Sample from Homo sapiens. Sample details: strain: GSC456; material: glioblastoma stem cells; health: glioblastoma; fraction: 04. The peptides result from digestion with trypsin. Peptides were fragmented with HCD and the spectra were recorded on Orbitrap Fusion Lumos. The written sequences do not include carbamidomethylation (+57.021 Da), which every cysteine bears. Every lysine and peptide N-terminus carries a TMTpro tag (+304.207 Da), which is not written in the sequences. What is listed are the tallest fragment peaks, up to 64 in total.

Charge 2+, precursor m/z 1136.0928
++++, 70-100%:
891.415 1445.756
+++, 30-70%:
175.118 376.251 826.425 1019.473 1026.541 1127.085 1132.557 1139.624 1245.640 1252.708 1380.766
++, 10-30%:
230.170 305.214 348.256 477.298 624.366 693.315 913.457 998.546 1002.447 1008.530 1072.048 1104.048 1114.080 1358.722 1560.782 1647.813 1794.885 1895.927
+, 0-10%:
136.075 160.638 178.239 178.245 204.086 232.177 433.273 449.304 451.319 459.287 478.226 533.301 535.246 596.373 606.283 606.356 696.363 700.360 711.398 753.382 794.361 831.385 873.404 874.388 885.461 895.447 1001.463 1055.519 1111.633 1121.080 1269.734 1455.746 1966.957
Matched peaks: 175.118 -> y1+ +R, 478.226 -> y4+ +STD, 535.246 -> y5+ +G, 606.283 -> y6+ +A, 693.315 -> y7+ +S, 794.361 -> y8+ +T, 891.415 -> y9+ +P, 1019.473 -> y10+ +Q, 1132.557 -> y11+ +I, 1245.640 -> y12+ +L, 1358.722 -> y13+ +L, 1445.756 -> y14+ +S, 1560.782 -> y15+ +D, 1647.813 -> y16+ +S, 1794.885 -> y17+ +F, 1895.927 -> y18+ +T, 376.251 -> b1+ +A, 477.298 -> b2+ +T, 624.366 -> b3+ +F, 711.398 -> b4+ +S, 826.425 -> b5+ +D, 913.457 -> b6+ +S, 1026.541 -> b7+ +L, 1139.624 -> b8+ +L, 1252.708 -> b9+ +I, 1380.766 -> b10+ +Q, 873.404 -> y9-H2O+, 874.388 -> y9-NH3+, 1001.463 -> y10-H2O+, 1002.447 -> y10-NH3+, 459.287 -> b2-H2O+, 606.356 -> b3-H2O+, 895.447 -> b6-H2O+, 1008.530 -> b7-H2O+, 348.256 -> a1+, 449.304 -> a2+, 596.373 -> a3+, 885.461 -> a6+, 998.546 -> a7+, 1111.633 -> a8+, 1127.085 -> precursor-H2O++, 305.214 -> tag ion
Matches:
* ATFSDSLLIQPTSAGSTDR 0.99
Precursor error: -0.2 ppm | Explained intensity: 88% | Bond coverage: 16 of 18 | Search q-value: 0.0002 | Protein match: Isoform 4 of Microtubule-associated protein 2 (MAP2, P11137-4) | Location: 202-220 | Species: Homo sapiens